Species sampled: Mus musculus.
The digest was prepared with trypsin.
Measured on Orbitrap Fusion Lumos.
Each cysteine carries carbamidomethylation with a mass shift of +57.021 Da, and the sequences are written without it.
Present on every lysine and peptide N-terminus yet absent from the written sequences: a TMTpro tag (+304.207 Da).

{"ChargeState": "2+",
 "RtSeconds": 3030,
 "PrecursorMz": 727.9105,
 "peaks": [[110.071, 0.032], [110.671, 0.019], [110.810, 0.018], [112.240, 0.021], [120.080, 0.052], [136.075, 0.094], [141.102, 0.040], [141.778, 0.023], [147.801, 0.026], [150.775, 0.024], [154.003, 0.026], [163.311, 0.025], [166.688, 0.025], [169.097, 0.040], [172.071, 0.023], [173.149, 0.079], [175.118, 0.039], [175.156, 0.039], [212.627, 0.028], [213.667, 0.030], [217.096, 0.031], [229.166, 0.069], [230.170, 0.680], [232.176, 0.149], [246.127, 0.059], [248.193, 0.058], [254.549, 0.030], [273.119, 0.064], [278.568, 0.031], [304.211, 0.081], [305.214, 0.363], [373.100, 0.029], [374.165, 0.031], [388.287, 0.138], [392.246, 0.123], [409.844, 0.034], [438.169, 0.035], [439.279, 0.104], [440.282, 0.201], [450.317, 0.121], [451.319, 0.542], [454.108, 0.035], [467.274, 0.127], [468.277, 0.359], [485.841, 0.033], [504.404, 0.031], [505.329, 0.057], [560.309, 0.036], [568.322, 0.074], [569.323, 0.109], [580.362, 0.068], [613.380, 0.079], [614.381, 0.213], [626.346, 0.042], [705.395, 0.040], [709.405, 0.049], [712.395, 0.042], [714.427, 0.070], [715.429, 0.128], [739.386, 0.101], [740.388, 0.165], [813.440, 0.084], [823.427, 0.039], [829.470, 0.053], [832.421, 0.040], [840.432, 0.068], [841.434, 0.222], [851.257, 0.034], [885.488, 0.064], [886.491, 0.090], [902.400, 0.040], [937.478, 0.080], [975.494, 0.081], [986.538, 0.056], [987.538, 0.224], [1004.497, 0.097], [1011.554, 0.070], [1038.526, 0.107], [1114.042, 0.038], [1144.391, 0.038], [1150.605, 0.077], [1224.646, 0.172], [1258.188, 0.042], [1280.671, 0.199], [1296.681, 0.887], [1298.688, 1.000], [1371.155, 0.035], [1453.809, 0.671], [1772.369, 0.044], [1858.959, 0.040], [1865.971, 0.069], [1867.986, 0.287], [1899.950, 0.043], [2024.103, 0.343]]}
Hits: {"YTGNTYK": 0.99}
Modified residues: only the fixed ones
Molecular formula: C54[13C]14H105N11[15N]4O19
Calculated monoisotopic mass: 1453.8062 Da
Mass error: +0.2 ppm
Matched intensity: 29%
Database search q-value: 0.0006
Precursor neutral mass: 1453.806 Da
Residues the ladder does not order: none
Peak labels:
ion	m/z
y1	451.319
y2	614.381
y3	715.429
y4	829.470
y5	886.491
y6	987.538
b1	468.277
b2	569.323
b3	626.346
b4	740.388
b5	841.434
b6	1004.497
b5-H2O	823.427
a1	440.282
a4	712.395
a5	813.440
TGN internal	273.119
TGNT internal	374.165
Imm-Y	136.075
intact tag	305.214